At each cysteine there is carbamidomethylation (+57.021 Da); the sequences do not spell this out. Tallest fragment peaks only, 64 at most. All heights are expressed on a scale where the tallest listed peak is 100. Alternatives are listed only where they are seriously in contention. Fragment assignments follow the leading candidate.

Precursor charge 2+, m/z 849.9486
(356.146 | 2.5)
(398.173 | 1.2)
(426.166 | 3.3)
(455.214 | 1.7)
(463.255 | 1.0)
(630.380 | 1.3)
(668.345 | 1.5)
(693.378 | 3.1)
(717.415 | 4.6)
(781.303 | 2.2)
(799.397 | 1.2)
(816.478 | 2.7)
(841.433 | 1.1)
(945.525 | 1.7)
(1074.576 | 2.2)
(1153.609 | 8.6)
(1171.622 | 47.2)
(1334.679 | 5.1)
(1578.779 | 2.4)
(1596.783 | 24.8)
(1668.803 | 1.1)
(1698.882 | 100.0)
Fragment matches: 1698.88 is parent | 693.38 is y6 | 668.35 is y12++ | 841.43 is parent-NH3++ | 463.26 is b4
Leading candidate: YSLVLEVSDSGAFRR (0.60) / another sequence or form (0.40)
Neutral mass: 1697.883 Da

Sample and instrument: Source species: Mus musculus. Brain tissue sonicated in urea/SDS lysis buffer, lipid and nucleic acid removal, pre-clearing, enrichment of azide-labelled proteins on DBCO agarose beads, digestion, desalting; nanoElute C18 25 cm, 32 min gradient, timsTOF Pro DDA-PASEF. The sample: extract: BONCAT-labelled protein enrichment (DBCO beads). Digestion was done with trypsin. Recorded on timsTOF Pro.